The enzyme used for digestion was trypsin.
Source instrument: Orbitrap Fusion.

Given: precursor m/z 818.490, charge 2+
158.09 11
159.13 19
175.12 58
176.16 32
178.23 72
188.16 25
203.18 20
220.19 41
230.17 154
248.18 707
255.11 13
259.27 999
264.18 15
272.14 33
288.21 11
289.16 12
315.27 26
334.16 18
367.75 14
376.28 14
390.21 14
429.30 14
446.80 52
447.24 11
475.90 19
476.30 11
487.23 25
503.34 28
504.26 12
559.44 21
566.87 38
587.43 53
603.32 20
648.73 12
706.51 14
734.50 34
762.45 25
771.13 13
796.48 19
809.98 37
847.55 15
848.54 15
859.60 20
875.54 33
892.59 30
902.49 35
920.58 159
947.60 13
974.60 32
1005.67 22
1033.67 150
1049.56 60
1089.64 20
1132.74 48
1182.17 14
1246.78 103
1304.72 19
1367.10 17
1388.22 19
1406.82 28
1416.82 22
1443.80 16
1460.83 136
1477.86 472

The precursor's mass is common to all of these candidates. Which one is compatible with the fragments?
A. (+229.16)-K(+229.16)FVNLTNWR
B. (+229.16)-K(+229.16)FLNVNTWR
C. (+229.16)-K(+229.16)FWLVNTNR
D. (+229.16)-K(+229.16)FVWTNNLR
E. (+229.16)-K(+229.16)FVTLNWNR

C
Matching the b and y ions to the spectrum gives 6 for A, 5 for B, 14 for C, 5 for D and 6 for E.

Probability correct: 99%
Identified fragments: 175.12 y1, 289.16 y2, 390.21 y3, 504.26 y4, 603.32 y5, 902.49 y7, 1049.56 y8, 587.43 b1, 734.50 b2, 920.58 b3, 1033.67 b4, 1132.74 b5, 566.87 b5++, 1246.78 b6, 158.09 y1-NH3, 272.14 y2-NH3, 487.23 y4-NH3, 559.44 a1, 706.51 a2, 892.59 a3, 1005.67 a4, 809.98 p-NH3++, 447.24 internal FWL, 230.17 cleaved tag